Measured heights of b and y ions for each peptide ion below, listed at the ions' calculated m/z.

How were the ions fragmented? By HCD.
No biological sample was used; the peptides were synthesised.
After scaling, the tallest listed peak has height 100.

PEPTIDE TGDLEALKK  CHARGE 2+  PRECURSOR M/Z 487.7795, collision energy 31
274.103 100 = b3,
816.483 72 = y7,
437.256 64 = y8^2,
159.076 63 = b2,
588.372 60 = y5,
701.456 55 = y6,
873.504 55 = y8,
147.113 48 = y1,
459.329 44 = y4,
275.208 33 = y2,
408.745 22 = y7^2,
351.231 17 = y6^2,
587.267 16 = b6,
388.292 13 = y3,
387.187 11 = b4

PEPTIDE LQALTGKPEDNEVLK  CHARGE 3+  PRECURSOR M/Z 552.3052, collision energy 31
707.383 100 = y13^2,
943.473 49 = y8,
242.150 44 = b2,
615.322 37 = y11^2,
671.864 24 = y12^2,
771.412 19 = y14^2,
313.187 17 = b3,
147.113 17 = y1,
472.240 11 = y8^2,
564.798 11 = y10^2,
260.197 9 = y2,
602.351 7 = y5,
717.378 4 = y6,
1229.637 3 = y11,
359.265 2 = y3

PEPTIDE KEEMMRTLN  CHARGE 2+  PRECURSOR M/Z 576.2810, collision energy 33
133.061 100 = y1,
894.417 80 = y7,
1023.460 79 = y8,
765.375 33 = y6,
634.334 25 = y5,
510.254 22 = b8^2,
258.145 14 = b2,
246.145 12 = y2,
503.294 11 = y4,
387.187 7 = b3,
1019.501 6 = b8,
453.712 5 = b7^2

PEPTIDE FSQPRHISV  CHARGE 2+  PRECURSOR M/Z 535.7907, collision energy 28
708.415 100 = y6,
753.379 68 = b6,
477.251 58 = b8^2,
433.735 31 = b7^2,
205.118 27 = y2,
377.193 23 = b6^2,
462.257 21 = y8^2,
836.474 19 = y7,
866.463 18 = b7,
923.506 15 = y8,
418.741 11 = y7^2,
118.086 9 = y1,
616.320 9 = b5,
235.108 8 = b2,
228.134 5 = y4^2,
354.711 5 = y6^2,
953.495 4 = b8,
611.362 3 = y5,
318.202 3 = y3

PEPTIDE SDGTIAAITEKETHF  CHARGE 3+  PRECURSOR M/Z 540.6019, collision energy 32
891.421 100 = y7,
203.066 100 = b2,
573.793 85 = y10^2,
538.275 42 = y9^2,
630.335 41 = y11^2,
1004.505 40 = y8,
303.145 37 = y2,
1075.542 35 = y9,
661.330 33 = y5,
1146.579 32 = y10,
709.370 30 = y13^2,
790.373 29 = y6,
404.193 27 = y3,
502.756 27 = y8^2,
446.214 26 = y7^2,
260.088 24 = b3,
533.235 18 = y4,
361.135 13 = b4,
166.086 7 = y1,
680.859 7 = y12^2,
766.883 5 = y14^2,
331.169 2 = y5^2,
1259.663 1 = y11,
474.219 1 = b5,
395.690 1 = y6^2

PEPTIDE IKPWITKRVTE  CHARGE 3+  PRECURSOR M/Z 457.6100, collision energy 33
565.322 100 = y9^2,
846.504 39 = y7,
733.420 31 = y6,
516.795 23 = y8^2,
629.369 15 = y10^2,
1032.584 13 = y8,
632.373 8 = y5,
504.278 5 = y4,
242.186 4 = b2,
423.756 3 = y7^2,
148.060 3 = y1,
249.108 3 = y2,
1129.636 2 = y9,
367.214 2 = y6^2,
525.318 1 = b4,
316.690 1 = y5^2,
348.177 1 = y3

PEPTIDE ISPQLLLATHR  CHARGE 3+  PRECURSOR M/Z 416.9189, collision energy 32
484.263 100 = y4,
597.347 95 = y5,
823.515 70 = y7,
710.431 69 = y6,
413.226 53 = y3,
201.123 44 = b2,
175.119 34 = y1,
524.817 32 = y9^2,
312.178 22 = y2,
951.573 20 = y8,
426.235 19 = b4,
539.319 14 = b5,
242.635 8 = y4^2,
207.116 8 = y3^2,
299.177 8 = y5^2,
568.333 7 = y10^2,
476.290 6 = y8^2,
652.403 4 = b6,
412.261 4 = y7^2,
156.593 3 = y2^2,
355.719 3 = y6^2,
298.176 1 = b3